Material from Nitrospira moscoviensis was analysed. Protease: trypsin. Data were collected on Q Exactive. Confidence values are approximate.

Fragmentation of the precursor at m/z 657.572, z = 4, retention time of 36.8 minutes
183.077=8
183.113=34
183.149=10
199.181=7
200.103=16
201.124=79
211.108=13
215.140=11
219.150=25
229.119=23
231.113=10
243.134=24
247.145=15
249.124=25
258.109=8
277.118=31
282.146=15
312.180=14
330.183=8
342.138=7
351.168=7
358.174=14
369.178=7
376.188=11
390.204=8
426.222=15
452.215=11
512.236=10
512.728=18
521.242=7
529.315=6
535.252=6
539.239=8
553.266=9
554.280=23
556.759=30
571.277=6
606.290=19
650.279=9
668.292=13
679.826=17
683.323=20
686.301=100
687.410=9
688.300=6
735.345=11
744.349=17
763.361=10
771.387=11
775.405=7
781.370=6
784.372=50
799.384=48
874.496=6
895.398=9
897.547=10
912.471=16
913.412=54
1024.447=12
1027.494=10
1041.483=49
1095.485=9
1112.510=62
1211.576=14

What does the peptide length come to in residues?
The peptide is 23 residues long.

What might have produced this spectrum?
EVPPSSTTDLIEFVAQETEQNHR, 0.99

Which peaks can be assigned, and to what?
ion	m/z
y2	312.18
y3	426.22
y4	554.28
y5	683.32
y6	784.37
y7	913.41
y8^2+	521.24
y9	1112.51
y9^2+	556.76
y10	1211.58
y10^2+	606.29
y11^2+	679.83
y12^2+	744.35
b2	229.12
b8	799.38
b10	1027.49
y7-18	895.40
y8-17	1024.45
y8-18^2+	512.24
y8-17^2+	512.73
y9-17	1095.49
y12-18^2+	735.35
b2-18	211.11
b8-18	781.37
a2	201.12
a8	771.39
AQ internal	200.10
IE-28 internal	215.14
FV-28 internal	219.15
IE internal	243.13
FV internal	247.15
EF-28 internal	249.12
QE internal	258.11
EF internal	277.12
PPS internal	282.15
EFV-18 internal	358.17
PPSS internal	369.18
EFV internal	376.19
IEF internal	390.20
PPSSTT internal	571.28

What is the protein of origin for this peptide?
Uncharacterized protein (NITMOv2_4475, A0A0K2GIZ3), residues 112 to 134.

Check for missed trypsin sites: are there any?
No missed cleavages.

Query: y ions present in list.
y2, y3, y4, y5, y6, y7, y8, y9, y10, y11 and y12.